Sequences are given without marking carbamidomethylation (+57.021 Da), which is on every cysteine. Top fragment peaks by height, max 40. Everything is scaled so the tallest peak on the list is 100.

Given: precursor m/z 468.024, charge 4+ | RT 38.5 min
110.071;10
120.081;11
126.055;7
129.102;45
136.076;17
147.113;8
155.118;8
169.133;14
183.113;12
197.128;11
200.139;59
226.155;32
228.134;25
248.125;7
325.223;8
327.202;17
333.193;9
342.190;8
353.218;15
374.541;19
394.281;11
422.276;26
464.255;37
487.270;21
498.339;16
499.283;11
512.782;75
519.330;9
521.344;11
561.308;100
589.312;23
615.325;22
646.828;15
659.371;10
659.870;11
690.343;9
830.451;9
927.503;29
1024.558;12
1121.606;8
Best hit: NLVPKPVPPPSKPNAWK (prob. 0.99)
Monoisotopic mass: 1868.0672 Da
Matched intensity: 75%
Bond coverage: 10 of 16
Protein's organism: Homo sapiens
Interpreted peaks:
- 129.10: y1-H2O
- 147.11: y1
- 169.13: int(VP-CO)
- 197.13: int(VP)
- 200.14: a2
- 226.16: int(PK)
- 228.13: b2
- 325.22: int(VPK)
- 327.20: b3
- 333.19: y2
- 342.19: y9³⁺
- 374.54: y10³⁺
- 422.28: int(VPKP)
- 464.26: y8²⁺
- 512.78: y9²⁺
- 519.33: int(PKPVP)
- 561.31: y10²⁺
- 615.33: y5
- 659.37: y12²⁺
- 659.87: y12²⁺ 13C
- 830.45: y7
- 927.50: y8
- 1024.56: y9
- 1121.61: y10

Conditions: Biological source: Homo sapiens. Cleavage enzyme: trypsin. Fragmentation by HCD.